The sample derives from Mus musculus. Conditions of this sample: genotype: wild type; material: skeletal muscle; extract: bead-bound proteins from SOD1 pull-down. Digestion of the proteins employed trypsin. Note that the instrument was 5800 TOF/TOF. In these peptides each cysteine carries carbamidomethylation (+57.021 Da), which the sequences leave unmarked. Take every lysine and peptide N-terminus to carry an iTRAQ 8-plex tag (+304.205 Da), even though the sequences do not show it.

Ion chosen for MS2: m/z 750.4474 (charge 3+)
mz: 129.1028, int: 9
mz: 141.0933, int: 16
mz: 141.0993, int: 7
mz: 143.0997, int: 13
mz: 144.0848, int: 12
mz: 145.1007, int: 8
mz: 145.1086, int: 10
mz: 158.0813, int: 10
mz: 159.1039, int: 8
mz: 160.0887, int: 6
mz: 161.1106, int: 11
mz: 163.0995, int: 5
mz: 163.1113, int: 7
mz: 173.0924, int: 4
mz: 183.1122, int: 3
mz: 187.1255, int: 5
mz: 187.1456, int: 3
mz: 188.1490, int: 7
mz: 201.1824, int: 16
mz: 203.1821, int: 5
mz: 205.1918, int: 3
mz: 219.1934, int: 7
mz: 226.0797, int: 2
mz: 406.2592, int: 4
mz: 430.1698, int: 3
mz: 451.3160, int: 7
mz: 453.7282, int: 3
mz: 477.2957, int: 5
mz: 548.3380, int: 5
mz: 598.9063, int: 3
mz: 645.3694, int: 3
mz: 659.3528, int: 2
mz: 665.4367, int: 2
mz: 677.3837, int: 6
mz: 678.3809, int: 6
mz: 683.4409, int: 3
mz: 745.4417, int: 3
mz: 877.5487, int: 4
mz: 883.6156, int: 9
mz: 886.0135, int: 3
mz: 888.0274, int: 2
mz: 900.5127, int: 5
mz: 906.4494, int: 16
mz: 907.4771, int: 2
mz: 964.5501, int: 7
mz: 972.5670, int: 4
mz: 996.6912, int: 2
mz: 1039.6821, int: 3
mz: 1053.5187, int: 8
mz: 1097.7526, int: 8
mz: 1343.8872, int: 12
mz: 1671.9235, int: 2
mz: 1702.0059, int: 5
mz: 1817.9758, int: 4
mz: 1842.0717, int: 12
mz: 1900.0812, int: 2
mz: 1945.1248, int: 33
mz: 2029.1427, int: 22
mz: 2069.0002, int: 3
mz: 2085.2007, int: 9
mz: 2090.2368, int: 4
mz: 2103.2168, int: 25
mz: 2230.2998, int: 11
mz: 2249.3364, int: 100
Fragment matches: 451.3160 [y1], 883.6156 [y2], 996.6912 [y3], 1097.7526 [y4], 598.9063 [y5^2+], 1343.8872 [y6], 1702.0059 [y9], 406.2592 [b1], 477.2957 [b2], 548.3380 [b3], 677.3837 [b4], 906.4494 [b6], 1053.5187 [b7], 2249.3364 [precursor]
Peptide: TAAENDFVTLKK
How sure: 99%
Modifications: only the fixed ones | Formula: C80[13C]21H169N24[15N]3O29 | Theoretical neutral mass: 2248.3195 Da | Mass error: +0.4 ppm | Explained intensity: 35% | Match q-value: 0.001 | Taxon: Homo sapiens | Measured neutral mass: 2248.320 Da